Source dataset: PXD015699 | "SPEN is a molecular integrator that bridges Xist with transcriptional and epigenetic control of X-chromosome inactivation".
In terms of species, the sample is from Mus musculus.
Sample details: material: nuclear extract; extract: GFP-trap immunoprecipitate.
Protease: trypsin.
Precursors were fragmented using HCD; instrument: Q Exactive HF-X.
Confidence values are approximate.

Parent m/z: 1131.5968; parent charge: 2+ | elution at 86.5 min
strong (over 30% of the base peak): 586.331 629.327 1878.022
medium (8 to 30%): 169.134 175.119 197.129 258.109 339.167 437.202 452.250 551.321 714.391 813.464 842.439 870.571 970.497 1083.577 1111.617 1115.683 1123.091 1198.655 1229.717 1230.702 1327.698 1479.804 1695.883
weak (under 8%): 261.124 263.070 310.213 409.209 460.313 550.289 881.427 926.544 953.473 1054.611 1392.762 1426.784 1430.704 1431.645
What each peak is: 460.313 -> y4, 870.571 -> y8, 1115.683 -> y11 +GST, 1229.717 -> y12 +N, 1392.762 -> y13 +Y, 1479.804 -> y14 +S, 1695.883 -> y16 +SE, 258.109 -> b2 +QE, 437.202 -> b4-NH3, 550.289 -> b5-NH3, 1123.091 -> p-NH3²⁺
Peptide call: QEPVISESYNGSTPSILSLIK 90%
Mods: none; Molecular formula: C100H164N24O35; Cleavages seen: 8 of 20; From protein: DmX-like protein 1 (Dmxl1, Q6PNC0); Protein's organism: Mus musculus; Measured neutral mass: 2261.179 Da; Order taken from the database: Q1-E2, P3-I5, S6-E7, G11-T13, P14-L17, S18-K21